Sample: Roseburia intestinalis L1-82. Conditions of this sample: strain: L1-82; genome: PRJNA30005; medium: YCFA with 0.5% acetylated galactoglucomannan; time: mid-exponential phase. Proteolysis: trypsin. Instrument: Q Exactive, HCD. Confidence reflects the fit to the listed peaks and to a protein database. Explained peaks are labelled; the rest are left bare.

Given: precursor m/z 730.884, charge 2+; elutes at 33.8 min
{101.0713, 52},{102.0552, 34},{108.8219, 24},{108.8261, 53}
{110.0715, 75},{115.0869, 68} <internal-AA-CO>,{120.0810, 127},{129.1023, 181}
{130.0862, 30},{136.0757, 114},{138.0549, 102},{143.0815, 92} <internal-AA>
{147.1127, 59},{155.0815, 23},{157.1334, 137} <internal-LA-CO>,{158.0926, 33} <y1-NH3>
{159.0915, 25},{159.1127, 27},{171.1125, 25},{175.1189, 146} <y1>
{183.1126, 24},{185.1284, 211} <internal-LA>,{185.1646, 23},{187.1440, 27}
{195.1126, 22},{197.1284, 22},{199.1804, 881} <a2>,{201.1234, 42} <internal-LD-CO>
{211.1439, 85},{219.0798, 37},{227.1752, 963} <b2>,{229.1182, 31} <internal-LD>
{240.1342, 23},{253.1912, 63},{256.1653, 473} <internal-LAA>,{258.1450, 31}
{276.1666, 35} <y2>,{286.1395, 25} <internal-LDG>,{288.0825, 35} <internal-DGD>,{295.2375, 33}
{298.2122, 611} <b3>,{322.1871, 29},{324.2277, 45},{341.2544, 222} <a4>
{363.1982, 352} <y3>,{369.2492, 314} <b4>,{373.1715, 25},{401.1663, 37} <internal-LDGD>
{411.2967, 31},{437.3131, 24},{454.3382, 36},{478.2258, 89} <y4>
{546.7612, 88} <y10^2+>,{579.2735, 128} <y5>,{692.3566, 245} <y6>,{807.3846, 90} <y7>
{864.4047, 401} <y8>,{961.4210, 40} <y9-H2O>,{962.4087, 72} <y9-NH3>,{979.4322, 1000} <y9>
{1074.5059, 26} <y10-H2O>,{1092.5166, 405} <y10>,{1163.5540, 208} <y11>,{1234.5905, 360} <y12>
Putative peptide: ILAALDGDITDSTR
How sure: almost certain, 99%
Alternatives: n/a
Formula: C61H105N17O24
Matched intensity: 84%
Bonds covered: 12 of 13
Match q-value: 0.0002
Protein: Membrane-associated protease 1 (RIL182_02785, C7GEE9)
Organism: Roseburia intestinalis
Order taken from the database: none